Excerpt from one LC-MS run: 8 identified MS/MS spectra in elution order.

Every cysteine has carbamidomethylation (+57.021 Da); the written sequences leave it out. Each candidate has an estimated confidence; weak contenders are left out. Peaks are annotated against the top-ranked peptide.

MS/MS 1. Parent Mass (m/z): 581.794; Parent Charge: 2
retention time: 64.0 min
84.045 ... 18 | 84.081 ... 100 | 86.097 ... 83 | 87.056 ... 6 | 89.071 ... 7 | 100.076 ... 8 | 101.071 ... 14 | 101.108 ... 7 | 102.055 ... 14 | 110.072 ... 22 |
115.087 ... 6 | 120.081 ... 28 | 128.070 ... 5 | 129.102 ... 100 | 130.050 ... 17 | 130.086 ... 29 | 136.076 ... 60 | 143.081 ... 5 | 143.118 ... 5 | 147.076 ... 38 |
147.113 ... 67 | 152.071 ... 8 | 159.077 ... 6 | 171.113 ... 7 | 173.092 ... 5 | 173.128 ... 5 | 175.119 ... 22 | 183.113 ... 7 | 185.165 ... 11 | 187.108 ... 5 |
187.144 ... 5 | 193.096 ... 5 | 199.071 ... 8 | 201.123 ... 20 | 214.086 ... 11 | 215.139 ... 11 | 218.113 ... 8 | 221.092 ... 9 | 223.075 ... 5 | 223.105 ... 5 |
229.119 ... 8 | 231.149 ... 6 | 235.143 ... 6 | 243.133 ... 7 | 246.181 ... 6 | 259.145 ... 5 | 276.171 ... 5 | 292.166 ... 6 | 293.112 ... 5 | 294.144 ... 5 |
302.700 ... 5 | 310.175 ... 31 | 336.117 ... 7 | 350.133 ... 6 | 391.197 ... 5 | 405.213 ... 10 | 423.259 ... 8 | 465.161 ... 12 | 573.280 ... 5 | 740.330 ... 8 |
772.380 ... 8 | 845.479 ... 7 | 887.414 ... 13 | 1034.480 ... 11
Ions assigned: 147.113: y1 +K | 310.175: y2 +Y | 423.259: y3 +I | 772.380: y6 +GYE | 887.414: y7 +D | 1034.480: y8 +F | 276.171: b2 +KF | 391.197: b3 +D | 740.330: b6 +GYE | 129.102: y1-H2O | 130.086: y1-NH3 | 292.166: y2-H2O | 259.145: b2-NH3 | 101.108: a1 | 573.280: prec-NH3^2 | 336.117: internal DGY | 350.133: internal GYE | 465.161: internal DGYE | 84.045: E-H2O immonium | 84.081: K-NH3 immonium | 86.097: L/I immonium | 102.055: E immonium | 120.081: F immonium | 136.076: Y immonium
Putative peptide: KFDGYEIYK (99%)
Calculated monoisotopic mass: 1161.5706 Da

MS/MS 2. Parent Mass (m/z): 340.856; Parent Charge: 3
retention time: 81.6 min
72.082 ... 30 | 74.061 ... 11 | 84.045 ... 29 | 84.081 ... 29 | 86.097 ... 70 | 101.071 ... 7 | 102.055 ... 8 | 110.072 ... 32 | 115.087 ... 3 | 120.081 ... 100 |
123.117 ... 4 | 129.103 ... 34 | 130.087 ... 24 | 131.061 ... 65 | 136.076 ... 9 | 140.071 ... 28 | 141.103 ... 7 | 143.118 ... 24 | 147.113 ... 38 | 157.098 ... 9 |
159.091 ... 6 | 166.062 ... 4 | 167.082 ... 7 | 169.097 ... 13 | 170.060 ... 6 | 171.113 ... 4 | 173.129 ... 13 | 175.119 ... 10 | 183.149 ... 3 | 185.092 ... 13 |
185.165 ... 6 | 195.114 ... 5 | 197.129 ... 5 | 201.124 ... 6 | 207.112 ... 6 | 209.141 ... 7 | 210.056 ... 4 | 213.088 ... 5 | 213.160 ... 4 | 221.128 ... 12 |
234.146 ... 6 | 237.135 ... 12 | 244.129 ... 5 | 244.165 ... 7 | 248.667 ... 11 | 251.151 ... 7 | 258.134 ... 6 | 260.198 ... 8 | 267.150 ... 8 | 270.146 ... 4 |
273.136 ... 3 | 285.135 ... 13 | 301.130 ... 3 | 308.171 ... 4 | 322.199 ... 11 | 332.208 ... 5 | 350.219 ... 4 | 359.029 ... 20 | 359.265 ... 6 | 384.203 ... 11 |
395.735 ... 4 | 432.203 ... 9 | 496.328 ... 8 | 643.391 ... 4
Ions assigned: 147.113: y1 +K | 74.061: y1^2 | 260.198: y2 +I | 359.265: y3 +V | 496.328: y4 +H | 248.667: y4^2 | 643.391: y5 +F | 322.199: y5^2 | 395.735: y6^2 +F | 129.103: y1-H2O | 130.087: y1-NH3 | 213.088: b2-H2O | 102.055: a1 | 185.165: internal VI-CO | 209.141: internal HV-CO | 213.160: internal VI | 237.135: internal HV | 285.135: internal FH | 350.219: internal HVI | 384.203: internal FHV | 432.203: internal FFH | 72.082: V immonium | 84.045: E-H2O immonium | 84.081: K-NH3 immonium | 86.097: L/I immonium | 110.072: H immonium | 120.081: F immonium
Putative peptide: ETFFHVIK (99%)
Calculated monoisotopic mass: 1019.5440 Da

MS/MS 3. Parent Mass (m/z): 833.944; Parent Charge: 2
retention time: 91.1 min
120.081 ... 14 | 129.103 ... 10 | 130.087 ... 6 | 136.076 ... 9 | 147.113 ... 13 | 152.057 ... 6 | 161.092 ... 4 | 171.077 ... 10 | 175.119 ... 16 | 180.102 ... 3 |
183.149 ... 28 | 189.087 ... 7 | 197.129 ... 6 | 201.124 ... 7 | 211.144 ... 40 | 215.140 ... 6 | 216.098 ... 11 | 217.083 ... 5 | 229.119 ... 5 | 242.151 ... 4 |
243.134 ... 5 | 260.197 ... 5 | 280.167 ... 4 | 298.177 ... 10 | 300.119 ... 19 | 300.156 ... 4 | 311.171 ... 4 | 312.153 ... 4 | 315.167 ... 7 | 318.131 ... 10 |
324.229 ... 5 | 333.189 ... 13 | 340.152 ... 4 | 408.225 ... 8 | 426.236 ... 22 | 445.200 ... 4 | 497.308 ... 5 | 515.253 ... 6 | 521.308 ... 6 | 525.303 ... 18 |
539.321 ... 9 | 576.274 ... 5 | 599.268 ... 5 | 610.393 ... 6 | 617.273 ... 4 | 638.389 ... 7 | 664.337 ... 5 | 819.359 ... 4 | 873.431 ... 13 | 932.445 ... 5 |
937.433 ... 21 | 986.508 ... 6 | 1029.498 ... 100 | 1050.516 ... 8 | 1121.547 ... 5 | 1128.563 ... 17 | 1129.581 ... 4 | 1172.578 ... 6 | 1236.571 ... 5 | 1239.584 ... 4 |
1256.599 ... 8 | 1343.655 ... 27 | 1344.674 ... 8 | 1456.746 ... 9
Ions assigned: 175.119: y1 +R | 333.189: y3 +AS | 576.274: y5 +QD | 819.359: y7 +NE | 932.445: y8 +L | 1029.498: y9 +P | 515.253: y9^2 | 1128.563: y10 +V | 1343.655: y12 +SQ | 1456.746: y13 +I | 211.144: b2 +IP | 324.229: b3 +I | 539.321: b5 +SQ | 638.389: b6 +V | 521.308: b5-H2O | 183.149: a2 | 610.393: a6 | 197.129: internal VP | 201.124: internal IS | 216.098: internal SQ | 280.167: internal PIS-H2O | 298.177: internal PIS | 315.167: internal SQV | 426.236: internal PISQ | 525.303: internal PISQV
Putative peptide: IPISQVPLNEQDASR (99%)
Calculated monoisotopic mass: 1665.8686 Da

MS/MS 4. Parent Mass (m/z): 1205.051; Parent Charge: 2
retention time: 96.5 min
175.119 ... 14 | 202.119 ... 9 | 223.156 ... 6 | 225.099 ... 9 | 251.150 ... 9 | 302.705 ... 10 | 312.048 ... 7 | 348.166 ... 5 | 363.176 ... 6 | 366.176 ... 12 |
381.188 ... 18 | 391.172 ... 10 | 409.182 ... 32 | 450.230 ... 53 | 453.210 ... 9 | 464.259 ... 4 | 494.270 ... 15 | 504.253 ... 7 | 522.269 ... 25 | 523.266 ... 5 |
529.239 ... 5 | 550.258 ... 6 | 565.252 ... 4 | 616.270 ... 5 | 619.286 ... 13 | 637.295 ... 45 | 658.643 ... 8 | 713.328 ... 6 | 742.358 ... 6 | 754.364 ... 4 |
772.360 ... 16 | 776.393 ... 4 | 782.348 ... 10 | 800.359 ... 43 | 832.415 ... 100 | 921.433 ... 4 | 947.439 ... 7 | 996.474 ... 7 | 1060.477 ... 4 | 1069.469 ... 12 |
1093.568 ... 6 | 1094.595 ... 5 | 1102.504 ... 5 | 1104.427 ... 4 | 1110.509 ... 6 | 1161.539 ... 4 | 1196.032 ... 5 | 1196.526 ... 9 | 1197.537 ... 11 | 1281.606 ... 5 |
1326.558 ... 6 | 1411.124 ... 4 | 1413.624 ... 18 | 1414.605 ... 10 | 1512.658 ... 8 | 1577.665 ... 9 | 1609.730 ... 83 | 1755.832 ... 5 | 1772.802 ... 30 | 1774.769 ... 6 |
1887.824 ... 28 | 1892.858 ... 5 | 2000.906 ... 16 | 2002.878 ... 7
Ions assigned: 175.119: y1 +R | 450.230: y4 +STS | 565.252: y5 +D | 832.415: y8 +GPL | 947.439: y9 +D | 1110.509: y10 +Y | 1197.537: y11 +S | 1326.558: y12 +E | 1413.624: y13 +S | 1512.658: y14 +V | 1609.730: y15 +P | 1772.802: y16 +Y | 1887.824: y17 +D | 2000.906: y18 +L | 1069.469: y19^2 +H | 1161.539: y21^2 +PS | 409.182: b4 | 522.269: b5 +L | 637.295: b6 +D | 800.359: b7 +Y | 996.474: b9 +PV | 1577.665: b14 | 1060.477: y19-H2O^2 | 391.172: b4-H2O | 504.253: b5-H2O | 619.286: b6-H2O | 782.348: b7-H2O | 381.188: a4 | 494.270: a5 | 772.360: a7 | 1196.032: prec-H2O^2 | 1196.526: prec-NH3^2 | 223.156: internal HL-CO | 225.099: internal SH | 251.150: internal HL | 366.176: internal HLD | 453.210: internal SHLD | 529.239: internal HLDY | 550.258: internal PSHLD | 713.328: internal PSHLDY
Putative peptide: SPSHLDYPVSESYDGPLDSTSR (99%)
Calculated monoisotopic mass: 2408.0768 Da

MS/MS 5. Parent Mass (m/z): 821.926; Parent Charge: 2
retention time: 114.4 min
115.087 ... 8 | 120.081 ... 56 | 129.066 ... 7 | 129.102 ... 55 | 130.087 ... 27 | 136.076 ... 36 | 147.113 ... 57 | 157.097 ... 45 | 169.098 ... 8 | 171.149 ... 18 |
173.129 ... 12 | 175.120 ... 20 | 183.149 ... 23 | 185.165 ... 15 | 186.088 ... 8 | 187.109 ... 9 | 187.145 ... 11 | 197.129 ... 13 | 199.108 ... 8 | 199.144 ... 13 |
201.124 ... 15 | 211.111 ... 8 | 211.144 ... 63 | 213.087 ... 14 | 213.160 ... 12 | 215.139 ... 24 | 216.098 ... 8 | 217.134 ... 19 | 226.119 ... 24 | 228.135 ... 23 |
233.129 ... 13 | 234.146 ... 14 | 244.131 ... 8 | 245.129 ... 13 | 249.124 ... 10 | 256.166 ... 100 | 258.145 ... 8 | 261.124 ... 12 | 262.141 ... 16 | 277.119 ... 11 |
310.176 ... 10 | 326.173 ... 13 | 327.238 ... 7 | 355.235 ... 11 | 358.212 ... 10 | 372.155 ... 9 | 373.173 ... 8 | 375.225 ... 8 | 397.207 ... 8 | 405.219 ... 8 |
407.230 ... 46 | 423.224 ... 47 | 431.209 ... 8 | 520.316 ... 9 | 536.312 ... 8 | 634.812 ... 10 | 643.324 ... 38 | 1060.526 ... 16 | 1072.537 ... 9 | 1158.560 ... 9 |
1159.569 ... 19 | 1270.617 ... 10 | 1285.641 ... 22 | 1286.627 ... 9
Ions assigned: 147.113: y1 +K | 262.141: y2 +D | 375.225: y3 +L | 1060.526: y10 | 1285.641: y12 +PQ | 643.324: y12^2 | 211.144: b2 +IP | 358.212: b3 +F | 129.102: y1-H2O | 130.087: y1-NH3 | 244.131: y2-H2O | 634.812: y12-NH3^2 | 183.149: a2 | 372.155: internal ADNA | 120.081: F immonium
Putative peptide: IPFPQSADNANLLDK (90%)
Calculated monoisotopic mass: 1641.8362 Da

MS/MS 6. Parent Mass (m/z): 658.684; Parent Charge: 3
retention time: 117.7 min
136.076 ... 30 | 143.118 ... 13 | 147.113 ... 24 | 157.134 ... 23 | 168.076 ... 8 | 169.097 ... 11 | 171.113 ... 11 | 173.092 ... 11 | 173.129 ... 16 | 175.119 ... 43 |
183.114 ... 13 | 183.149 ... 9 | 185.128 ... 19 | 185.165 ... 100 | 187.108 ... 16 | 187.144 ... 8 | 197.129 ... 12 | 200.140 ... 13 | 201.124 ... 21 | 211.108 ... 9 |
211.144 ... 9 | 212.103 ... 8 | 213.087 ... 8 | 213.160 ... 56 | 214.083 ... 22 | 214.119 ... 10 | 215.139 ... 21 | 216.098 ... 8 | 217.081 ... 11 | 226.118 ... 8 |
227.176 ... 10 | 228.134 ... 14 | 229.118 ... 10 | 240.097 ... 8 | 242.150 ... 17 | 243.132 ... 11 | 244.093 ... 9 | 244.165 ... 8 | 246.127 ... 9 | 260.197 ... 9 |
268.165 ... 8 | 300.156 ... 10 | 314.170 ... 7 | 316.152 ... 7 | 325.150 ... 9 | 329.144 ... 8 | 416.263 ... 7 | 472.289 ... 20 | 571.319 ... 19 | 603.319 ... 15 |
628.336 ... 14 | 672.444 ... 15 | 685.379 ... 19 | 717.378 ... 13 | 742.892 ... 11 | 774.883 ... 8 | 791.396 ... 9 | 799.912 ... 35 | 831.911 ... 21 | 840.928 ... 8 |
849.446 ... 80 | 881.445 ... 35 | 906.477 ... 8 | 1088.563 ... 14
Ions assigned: 175.119: y1 +R | 672.444: y6 | 472.289: y8^2 +RD | 603.319: y10^2 +M[+15.9949]D | 717.378: y12^2 +LD | 774.883: y13^2 +D | 831.911: y14^2 +N | 881.445: y15^2 +V | 213.160: b2 +VI | 571.319: y10-CH4SO^2 | 685.379: y12-CH4SO^2 | 742.892: y13-CH4SO^2 | 799.912: y14-CH4SO^2 | 849.446: y15-CH4SO^2 | 185.165: a2 | 329.144: internal VND
Putative peptide: VIVNDLDM[+15.9949]DRDGTLLLR (99%)
Calculated monoisotopic mass: 1973.0252 Da

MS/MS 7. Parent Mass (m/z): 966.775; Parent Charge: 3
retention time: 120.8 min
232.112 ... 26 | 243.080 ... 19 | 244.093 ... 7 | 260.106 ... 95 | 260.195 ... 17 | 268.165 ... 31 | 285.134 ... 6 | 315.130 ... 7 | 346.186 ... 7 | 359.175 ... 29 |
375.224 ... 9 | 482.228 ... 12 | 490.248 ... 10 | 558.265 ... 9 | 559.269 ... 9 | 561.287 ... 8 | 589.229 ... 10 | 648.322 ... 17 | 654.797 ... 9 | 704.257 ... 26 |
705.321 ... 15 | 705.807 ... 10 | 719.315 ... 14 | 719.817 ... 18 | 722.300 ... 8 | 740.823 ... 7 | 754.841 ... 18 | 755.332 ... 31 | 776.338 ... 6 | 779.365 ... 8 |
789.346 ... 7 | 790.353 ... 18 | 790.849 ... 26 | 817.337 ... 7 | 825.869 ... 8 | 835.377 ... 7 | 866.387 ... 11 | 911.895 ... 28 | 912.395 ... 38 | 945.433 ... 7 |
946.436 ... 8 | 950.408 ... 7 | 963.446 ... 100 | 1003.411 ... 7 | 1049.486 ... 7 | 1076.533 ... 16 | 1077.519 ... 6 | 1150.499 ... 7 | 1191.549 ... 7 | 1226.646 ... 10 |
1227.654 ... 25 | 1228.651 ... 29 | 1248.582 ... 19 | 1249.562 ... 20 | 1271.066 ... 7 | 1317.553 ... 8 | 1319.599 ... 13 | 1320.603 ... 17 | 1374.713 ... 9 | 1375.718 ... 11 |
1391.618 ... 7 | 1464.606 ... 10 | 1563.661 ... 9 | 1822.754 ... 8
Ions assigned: 260.195: y2 +LK | 375.224: y3 +D | 490.248: y4 +D | 561.287: y5 +A | 648.322: y6 +S | 779.365: y7 +M | 866.387: y8 +S | 963.446: y9 +P | 482.228: y9^2 | 1076.533: y10 +I | 1191.549: y11 +D | 1248.582: y12 +G | 1319.599: y13 +A | 260.106: b2 +VC | 359.175: b3 +V | 654.797: b11^2 | 719.315: b12^2 +E | 754.841: b13^2 +A | 790.353: b14^2 +A | 825.869: b15^2 +A | 1822.754: b17 +GD | 911.895: b17^2 | 945.433: y9-H2O | 946.436: y9-NH3 | 1391.618: y26-NH3^2 | 232.112: a2 | 244.093: internal DQ | 315.130: internal AAGD | 589.229: internal PSMSAD | 719.817: b12^2+i | 790.849: b14^2+i | 912.395: b17^2+i | 1320.603: y13+i
Putative peptide: VCVFGDQHHLDEAAAGDIPSMSADDLK (99%)
Calculated monoisotopic mass: 2897.2960 Da

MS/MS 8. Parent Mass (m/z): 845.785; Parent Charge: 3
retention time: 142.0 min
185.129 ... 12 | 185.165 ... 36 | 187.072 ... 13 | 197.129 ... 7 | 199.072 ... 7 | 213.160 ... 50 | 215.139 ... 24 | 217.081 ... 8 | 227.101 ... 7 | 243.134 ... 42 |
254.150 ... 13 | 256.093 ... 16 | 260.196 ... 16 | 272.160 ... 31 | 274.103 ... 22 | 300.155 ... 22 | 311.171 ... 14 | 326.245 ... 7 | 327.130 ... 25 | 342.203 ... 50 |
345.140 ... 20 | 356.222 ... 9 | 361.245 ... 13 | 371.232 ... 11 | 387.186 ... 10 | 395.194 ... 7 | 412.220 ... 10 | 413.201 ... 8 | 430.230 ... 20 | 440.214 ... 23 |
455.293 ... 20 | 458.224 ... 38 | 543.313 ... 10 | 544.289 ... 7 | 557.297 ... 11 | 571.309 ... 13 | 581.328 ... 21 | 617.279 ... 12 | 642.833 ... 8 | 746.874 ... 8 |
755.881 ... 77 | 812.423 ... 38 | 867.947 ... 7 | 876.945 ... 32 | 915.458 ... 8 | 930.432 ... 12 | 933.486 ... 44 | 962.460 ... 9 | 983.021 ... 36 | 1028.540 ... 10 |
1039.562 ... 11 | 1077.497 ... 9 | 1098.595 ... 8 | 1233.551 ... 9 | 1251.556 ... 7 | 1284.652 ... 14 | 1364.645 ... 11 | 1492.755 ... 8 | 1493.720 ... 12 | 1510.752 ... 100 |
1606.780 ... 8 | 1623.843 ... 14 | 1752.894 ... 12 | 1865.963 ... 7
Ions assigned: 260.196: y2 +IK | 361.245: y3 +T | 581.328: y5 +GY | 1098.595: y9 | 1284.652: y11 +GE | 642.833: y11^2 | 1510.752: y13 +PE | 755.881: y13^2 | 1623.843: y14 +L | 812.423: y14^2 | 1752.894: y15 +E | 876.945: y15^2 | 1865.963: y16 +I | 933.486: y16^2 | 983.021: y17^2 +V | 1039.562: y18^2 +I | 300.155: b3 +LGE | 387.186: b4 +S | 458.224: b5 +A | 571.309: b6 +I | 1492.755: y13-H2O | 1493.720: y13-NH3 | 746.874: y13-H2O^2 | 440.214: b5-H2O | 272.160: a3 | 430.230: a5 | 543.313: a6 | 185.129: internal AI | 185.165: internal IV-CO | 187.072: internal GE | 197.129: internal TI-H2O | 199.072: internal ES-H2O | 213.160: internal IV | 215.139: internal TI | 217.081: internal ES | 227.101: internal PE | 243.134: internal IE | 256.093: internal GES-H2O | 274.103: internal GES | 326.245: internal IVI | 342.203: internal VIE | 345.140: internal GESA | 371.232: internal SAIV
Putative peptide: LGESAIVIELPEGEVRFDGYTIK (98%)
Calculated monoisotopic mass: 2534.3268 Da

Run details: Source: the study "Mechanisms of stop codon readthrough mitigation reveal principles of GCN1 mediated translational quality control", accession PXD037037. The study covers Caenorhabditis elegans and Homo sapiens. Proteins were digested with trypsin. Mass spectrometer Q Exactive HF, fragmentation HCD.